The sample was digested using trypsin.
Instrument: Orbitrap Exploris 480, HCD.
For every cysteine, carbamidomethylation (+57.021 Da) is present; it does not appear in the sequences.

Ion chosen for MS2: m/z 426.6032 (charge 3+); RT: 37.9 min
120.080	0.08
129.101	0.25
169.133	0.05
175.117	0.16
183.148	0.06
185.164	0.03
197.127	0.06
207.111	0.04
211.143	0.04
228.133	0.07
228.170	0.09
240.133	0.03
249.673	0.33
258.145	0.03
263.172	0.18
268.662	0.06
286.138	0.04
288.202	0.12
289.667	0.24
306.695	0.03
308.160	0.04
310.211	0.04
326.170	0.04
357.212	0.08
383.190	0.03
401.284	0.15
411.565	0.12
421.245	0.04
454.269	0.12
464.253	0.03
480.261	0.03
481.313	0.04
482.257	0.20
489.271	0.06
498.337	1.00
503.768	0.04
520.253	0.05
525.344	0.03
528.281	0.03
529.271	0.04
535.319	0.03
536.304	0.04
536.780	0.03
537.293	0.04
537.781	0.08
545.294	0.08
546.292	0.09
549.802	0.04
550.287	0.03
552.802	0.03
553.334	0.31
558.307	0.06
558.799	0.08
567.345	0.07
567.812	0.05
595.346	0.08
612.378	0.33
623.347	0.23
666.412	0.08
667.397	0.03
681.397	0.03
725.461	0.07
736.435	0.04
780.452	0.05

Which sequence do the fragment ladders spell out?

With a charge of 3+, the precursor at m/z 426.6032 amounts to 1276.788 Da as a neutral molecule.

In the y series, reading runs from the C-terminus and begins at water plus a proton (19.018):
y1 175.117: +156.099 = R
y2 288.202: +113.085 = L/I
y3 401.284: +113.082 = L/I
y4 498.337: +97.053 = P
y5 612.378: +114.041 = N
y6 725.461: +113.083 = L/I
Intact peptide (MH+) less the final y ion: 552.33 = an open gap

In the b series, reading runs from the N-terminus and begins at a proton (1.007):
b2 228.170: +227.163 = a gap that fits K + V (order open)
b3 357.212: +129.042 = E
b4 454.269: +97.057 = P
b5 553.334: +99.065 = V
b6 666.412: +113.078 = L/I
b7 780.452: +114.040 = N

What the steps support is <227.163>EPVLNPLLR; they leave the rest open. Leu and Ile weigh the same, so both are written L.

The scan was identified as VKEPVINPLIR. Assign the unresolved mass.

- VK: calculated 227.163, observed 227.163
The peptide's calculated mass is 1276.787 Da.

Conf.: 0.99
Explained peaks: 169.13 -> internal PV-28, 175.12 -> y1, 197.13 -> internal PV, 211.14 -> b2-17, 228.13 -> internal IN, 228.17 -> b2, 240.13 -> internal KE-18, 249.67 -> y4^2+, 258.15 -> internal KE, 268.66 -> b5-17^2+, 288.20 -> y2, 306.70 -> y5^2+, 308.16 -> internal EPV-18, 310.21 -> internal PVI, 326.17 -> internal EPV, 357.21 -> b3, 401.28 -> y3, 454.27 -> b4, 481.31 -> y4-17, 498.34 -> y4, 535.32 -> b5-18, 536.30 -> b5-17, 553.33 -> b5, 595.35 -> y5-17, 612.38 -> y5, 666.41 -> b6, 725.46 -> y6, 780.45 -> b7